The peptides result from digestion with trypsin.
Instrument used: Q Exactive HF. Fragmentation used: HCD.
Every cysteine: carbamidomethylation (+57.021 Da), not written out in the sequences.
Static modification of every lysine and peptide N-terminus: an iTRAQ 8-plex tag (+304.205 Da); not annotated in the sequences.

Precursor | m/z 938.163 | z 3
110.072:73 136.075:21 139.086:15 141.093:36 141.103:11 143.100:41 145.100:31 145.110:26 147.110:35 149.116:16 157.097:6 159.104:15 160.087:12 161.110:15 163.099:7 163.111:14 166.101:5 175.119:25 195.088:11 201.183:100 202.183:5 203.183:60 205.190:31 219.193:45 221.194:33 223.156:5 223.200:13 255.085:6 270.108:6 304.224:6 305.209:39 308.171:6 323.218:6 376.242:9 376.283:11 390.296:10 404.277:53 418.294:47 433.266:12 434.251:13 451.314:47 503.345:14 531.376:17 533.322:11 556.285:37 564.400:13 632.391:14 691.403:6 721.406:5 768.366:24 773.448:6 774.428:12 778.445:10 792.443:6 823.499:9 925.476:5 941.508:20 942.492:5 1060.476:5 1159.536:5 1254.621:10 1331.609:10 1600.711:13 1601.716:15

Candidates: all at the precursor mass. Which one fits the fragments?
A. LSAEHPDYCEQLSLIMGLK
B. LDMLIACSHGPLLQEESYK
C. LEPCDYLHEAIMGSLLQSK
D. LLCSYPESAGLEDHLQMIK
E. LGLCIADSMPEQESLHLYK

The peptide is LLCSYPESAGLEDHLQMIK (D).

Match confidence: 0.99
Peak labels: 110.072 imm(H), 136.075 imm(Y), 305.209 intact tag, 390.296 a1, 418.294 b1, 451.314 y1, 531.376 b2, 564.400 y2, 691.403 b3, 778.445 b4, 823.499 y4, 941.508 b5, 1254.621 b8